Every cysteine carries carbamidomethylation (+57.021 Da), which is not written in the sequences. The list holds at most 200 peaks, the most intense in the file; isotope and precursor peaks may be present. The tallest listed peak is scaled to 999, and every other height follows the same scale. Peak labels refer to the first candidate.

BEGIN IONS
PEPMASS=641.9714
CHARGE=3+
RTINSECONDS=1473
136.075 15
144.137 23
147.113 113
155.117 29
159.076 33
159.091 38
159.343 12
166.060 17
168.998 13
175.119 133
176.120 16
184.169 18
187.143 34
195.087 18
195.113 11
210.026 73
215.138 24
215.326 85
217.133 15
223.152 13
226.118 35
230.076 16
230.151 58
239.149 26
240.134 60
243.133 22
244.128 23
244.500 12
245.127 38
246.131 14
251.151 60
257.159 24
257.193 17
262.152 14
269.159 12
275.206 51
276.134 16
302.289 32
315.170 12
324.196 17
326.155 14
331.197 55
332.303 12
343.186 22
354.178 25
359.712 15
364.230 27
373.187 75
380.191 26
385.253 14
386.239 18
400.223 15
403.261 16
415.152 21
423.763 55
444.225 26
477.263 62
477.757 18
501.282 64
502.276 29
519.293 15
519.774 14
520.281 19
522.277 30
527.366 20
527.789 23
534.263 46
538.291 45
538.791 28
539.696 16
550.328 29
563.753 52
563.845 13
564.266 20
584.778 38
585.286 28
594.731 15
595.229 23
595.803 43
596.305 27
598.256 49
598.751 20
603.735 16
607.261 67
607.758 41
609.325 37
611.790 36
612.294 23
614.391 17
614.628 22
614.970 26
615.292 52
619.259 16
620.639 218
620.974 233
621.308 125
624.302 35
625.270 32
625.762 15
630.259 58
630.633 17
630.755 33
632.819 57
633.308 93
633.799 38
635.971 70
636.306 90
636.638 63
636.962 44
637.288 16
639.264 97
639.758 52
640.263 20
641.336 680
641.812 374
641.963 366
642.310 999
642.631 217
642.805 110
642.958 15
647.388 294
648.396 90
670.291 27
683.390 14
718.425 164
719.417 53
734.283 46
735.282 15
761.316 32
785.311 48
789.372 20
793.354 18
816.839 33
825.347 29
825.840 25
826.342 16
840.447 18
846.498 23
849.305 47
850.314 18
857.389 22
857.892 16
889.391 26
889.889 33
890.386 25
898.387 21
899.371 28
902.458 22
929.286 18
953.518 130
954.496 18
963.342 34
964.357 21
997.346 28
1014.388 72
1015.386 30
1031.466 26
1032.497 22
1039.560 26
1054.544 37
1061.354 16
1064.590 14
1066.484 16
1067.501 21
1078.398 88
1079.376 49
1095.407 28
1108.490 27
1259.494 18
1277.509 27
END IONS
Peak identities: y1 = 147.113, imm. W = 159.091, y2-H2O = 257.193, y2 = 275.206, y5++ = 324.196, b2-NH3 = 326.155, b2 = 343.186, y6++ = 359.712, int PFQ = 373.187, y3-H2O = 385.253, y3-NH3 = 386.239, y3 = 403.261, y7++ = 423.763, a3 = 444.225, y9++ = 538.291, y9++ iso1 = 538.791, b8++ = 539.696, y4 = 550.328, b9-H2O++ = 594.731, b9-NH3++ = 595.229, y10++ = 595.803, y10++ iso1 = 596.305, b9++ = 603.735, b4 = 619.259, b10-H2O++ = 630.259, b10-H2O++ iso1 = 630.755, parent-H2O+++ = 635.971, parent-NH3+++ = 636.306, parent-NH3+++ iso1 = 636.638, b10++ = 639.264, parent+++ = 641.963, y5 = 647.388, y5 iso1 = 648.396, b5-CH4SO = 670.291, y6 = 718.425, b5 = 734.283, b5 iso1 = 735.282, b12++ = 761.316, b6-CH4SO = 785.311, b13-NH3++ = 816.839, b13++ = 825.347, y7 = 846.498, b6 = 849.305, b6 iso1 = 850.314, b14++ = 889.391, b14++ iso1 = 889.889, b14++ iso2 = 890.386, b7 = 963.342, b8-CH4SO = 1014.388, b8-CH4SO iso1 = 1015.386, b8-NH3 = 1061.354, b8 = 1078.398, b10-H2O = 1259.494, b10 = 1277.509
Proposed sequence: WREM[+15.9949]DDNDKAPFQKK
Est. probability: 0.99
PTMs: oxidation on M4
Molecular formula: C83H126N24O27S
Precursor mass error: -1.1 ppm
Backbone bonds with an ion: 12 of 14
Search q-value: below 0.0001
From protein: ATHMG (ARABIDOPSIS THALIANA HIGH MOBILITY GROUP) transcription factor (Esi_0159_0039, D7FLE3)
Protein positions: 31-45
Measured neutral mass: 1922.892 Da

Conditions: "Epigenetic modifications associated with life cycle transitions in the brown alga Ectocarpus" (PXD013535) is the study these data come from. This sample is of Ectocarpus siliculosus origin. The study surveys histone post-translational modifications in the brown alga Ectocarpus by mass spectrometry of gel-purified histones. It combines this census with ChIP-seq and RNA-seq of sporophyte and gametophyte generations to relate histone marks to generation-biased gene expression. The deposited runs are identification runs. Conditions of this sample: strain: Ec32; material: histones from isolated nuclei; extract: acid-extracted histones, SDS-PAGE gel band, protease digest. Enzyme: trypsin. The mass spectrometer used was Q Exactive HF-X, with HCD as the fragmentation method.